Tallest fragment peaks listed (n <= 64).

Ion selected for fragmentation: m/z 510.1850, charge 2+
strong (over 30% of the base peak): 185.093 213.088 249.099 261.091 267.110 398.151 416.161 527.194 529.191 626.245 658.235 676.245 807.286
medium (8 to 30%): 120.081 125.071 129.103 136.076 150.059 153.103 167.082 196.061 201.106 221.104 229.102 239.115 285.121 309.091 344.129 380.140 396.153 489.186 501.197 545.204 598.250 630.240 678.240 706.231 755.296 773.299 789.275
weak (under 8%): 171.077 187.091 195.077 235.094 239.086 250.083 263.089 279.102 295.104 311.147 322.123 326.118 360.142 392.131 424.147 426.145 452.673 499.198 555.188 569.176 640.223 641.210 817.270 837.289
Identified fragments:
| m/z | ion |
|---|---|
| 150.06 | y(1) |
| 279.10 | y(2) |
| 416.16 | y(3) |
| 545.20 | y(4) |
| 676.25 | y(5) |
| 807.29 | y(6) |
| 452.67 | y(7)++ |
| 213.09 | b(2) |
| 344.13 | b(3) |
| 261.09 | y(2)-H2O |
| 398.15 | y(3)-H2O |
| 527.19 | y(4)-H2O |
| 658.24 | y(5)-H2O |
| 789.28 | y(6)-H2O |
| 195.08 | b(2)-H2O |
| 326.12 | b(3)-H2O |
| 185.09 | a(2) |
| 201.11 | int(PM-CO) |
| 229.10 | int(PM) |
| 235.09 | int(MM-CO) |
| 239.12 | int(EH-CO) |
| 249.10 | int(EH-H2O) |
| 263.09 | int(MM) |
| 267.11 | int(EH) |
| 360.14 | int(PMM) |
| 392.13 | int(MME) |
| 396.15 | int(EHE) |
| 489.19 | int(PMME) |
| 529.19 | int(MMEH) |
| 626.25 | int(PMMEH) |
Putative peptide: DPMMEHEM (99%)
Modified residues: none | Formula: C40H62N10O15S3 | Calculated mass: 1018.3558 Da | Cleavages seen: 7 of 7 | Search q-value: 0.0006 | Species: Homo sapiens

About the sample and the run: Sample species: Homo sapiens. Recorded for this sample: material: lung tumor tissue; clinical group: non-small cell lung carcinoma; extract: MHC class I immunoprecipitation (W6/32), eluted peptides. Note that the peptides were measured with no protease digestion. Instrument | orbitrap.